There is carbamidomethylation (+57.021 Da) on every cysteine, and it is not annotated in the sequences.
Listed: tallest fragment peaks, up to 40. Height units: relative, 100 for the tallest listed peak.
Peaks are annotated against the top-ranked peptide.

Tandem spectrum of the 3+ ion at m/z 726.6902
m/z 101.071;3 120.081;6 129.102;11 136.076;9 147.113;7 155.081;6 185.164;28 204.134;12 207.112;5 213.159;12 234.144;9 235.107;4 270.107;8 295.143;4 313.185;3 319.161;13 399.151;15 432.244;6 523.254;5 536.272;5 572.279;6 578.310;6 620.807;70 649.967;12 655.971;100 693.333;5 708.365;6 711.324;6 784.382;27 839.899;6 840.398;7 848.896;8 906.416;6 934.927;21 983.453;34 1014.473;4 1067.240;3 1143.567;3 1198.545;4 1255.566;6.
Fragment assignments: y(1) (147.11) | y(2) (234.14) | y(6) (578.31) | y(7) (693.33) | y(8) (840.40) | y(10) (1014.47) | y(12) (1198.55) | y(13) (1255.57) | y(16)^2+ (784.38) | y(17)^2+ (848.90) | y(18)^2+ (906.42) | y(19)^2+ (934.93) | y(20)^2+ (983.45) | y(20)^3+ (655.97) | b(2) (213.16) | b(7) (708.37) | y(1)-H2O (129.10) | y(17)-H2O^2+ (839.90) | a(2) (185.16) | int PGD (270.11) | int PSK (313.19) | int PGDE (399.15) | immonium F (120.08)
Possible sequences:
  VIPGDEPSKGPSSSFDSSGLSK (prob. 99%)
PTMs: none | Mass error: -0.0 ppm | Source protein: Uncharacterized protein (AXG93_3556s1030, A0A176WJB8) | Position in protein: 1140-1161 | Neutral mass: 2177.049 Da | Order not shown by the fragments: V1-I2, S8-K9, P11-S12, S17-L20

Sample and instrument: Origin (species): Marchantia polymorpha. Experimental condition: run type: fraction series; material: thallus with rhizoids; pooled conditions: Tak-1, Tak-2, Mpfer-1, Mpmri-1; extract: strong cation exchange fractionation; fraction: SCX fraction 6. For digestion, trypsin was used. Acquired on Q Exactive Plus with HCD.